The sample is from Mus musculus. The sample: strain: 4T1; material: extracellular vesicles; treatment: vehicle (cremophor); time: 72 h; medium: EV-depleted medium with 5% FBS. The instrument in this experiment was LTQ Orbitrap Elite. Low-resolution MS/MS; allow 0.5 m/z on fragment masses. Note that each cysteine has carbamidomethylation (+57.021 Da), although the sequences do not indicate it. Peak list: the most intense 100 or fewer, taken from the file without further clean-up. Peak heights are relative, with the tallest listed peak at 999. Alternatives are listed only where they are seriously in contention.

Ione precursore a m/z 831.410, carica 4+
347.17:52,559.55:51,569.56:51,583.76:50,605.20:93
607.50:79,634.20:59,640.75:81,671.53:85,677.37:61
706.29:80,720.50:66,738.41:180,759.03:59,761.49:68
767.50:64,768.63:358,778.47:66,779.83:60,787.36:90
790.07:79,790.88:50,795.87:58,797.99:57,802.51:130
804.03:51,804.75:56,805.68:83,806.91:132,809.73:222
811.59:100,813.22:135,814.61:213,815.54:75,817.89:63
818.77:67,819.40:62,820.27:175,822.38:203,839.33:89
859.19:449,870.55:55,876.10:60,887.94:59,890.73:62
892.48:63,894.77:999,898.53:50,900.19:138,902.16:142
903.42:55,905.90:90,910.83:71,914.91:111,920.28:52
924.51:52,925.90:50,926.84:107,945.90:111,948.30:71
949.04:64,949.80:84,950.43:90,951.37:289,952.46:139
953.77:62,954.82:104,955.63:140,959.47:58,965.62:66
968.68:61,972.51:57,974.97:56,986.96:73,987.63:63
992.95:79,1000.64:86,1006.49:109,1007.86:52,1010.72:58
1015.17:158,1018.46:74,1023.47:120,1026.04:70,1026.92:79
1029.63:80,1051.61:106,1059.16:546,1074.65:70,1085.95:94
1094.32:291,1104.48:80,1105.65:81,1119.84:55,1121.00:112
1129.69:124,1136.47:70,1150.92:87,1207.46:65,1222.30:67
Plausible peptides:
#1 SCVLFNCAALASQIAAEQNLDNDEGLKTAAK - confident
Monoisotopic mass: 3321.5969 Da; Intensity explained: 28%; Bonds covered: 9 of 30; Taxon: Mus musculus; Residues the ladder does not order: S1-V3, L4-A9, E17-K31
Peak identities:
m/z 894.77: y17²⁺
m/z 859.19: y16²⁺
m/z 768.63: b14²⁺
m/z 1094.32: y21²⁺
m/z 951.37: y18²⁺
m/z 1015.17: y19²⁺
m/z 1023.47: b9
m/z 839.33: b16²⁺
m/z 1150.92: y22²⁺
m/z 1136.47: b10
m/z 1207.46: b11
m/z 347.17: b3